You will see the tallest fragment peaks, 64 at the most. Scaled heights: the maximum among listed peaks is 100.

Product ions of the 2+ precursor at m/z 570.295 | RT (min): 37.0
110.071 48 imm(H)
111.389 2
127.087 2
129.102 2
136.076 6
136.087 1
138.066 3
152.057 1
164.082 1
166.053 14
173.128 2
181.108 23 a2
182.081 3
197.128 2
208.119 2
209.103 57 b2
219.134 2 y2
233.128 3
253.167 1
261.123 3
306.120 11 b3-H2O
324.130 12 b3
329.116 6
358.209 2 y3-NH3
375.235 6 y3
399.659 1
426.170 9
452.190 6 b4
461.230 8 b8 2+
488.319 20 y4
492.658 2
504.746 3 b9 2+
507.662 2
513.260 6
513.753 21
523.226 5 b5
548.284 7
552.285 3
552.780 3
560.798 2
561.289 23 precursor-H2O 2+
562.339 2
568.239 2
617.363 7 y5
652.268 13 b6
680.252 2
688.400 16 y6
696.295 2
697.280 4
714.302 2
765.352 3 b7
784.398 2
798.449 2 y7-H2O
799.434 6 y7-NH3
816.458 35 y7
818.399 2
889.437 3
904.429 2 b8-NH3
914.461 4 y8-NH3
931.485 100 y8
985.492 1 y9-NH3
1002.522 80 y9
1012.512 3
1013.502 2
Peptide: HADQAEIRSL
Confidence: 99%
Chemical formula: C47H78N16O17
Calculated mass: 1138.5731 Da
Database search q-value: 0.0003
Measured neutral mass: 1138.575 Da
Order not shown by the fragments: none

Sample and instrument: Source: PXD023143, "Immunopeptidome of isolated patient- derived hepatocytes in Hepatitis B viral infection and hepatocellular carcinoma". Origin (species): Homo sapiens. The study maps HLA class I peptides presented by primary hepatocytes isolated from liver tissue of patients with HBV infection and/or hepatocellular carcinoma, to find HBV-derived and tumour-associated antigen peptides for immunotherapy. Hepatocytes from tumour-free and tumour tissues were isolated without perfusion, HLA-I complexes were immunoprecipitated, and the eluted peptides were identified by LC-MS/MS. Sample preparation did not include digestion with a protease. Precursors were fragmented using HCD; instrument: Orbitrap Fusion Lumos.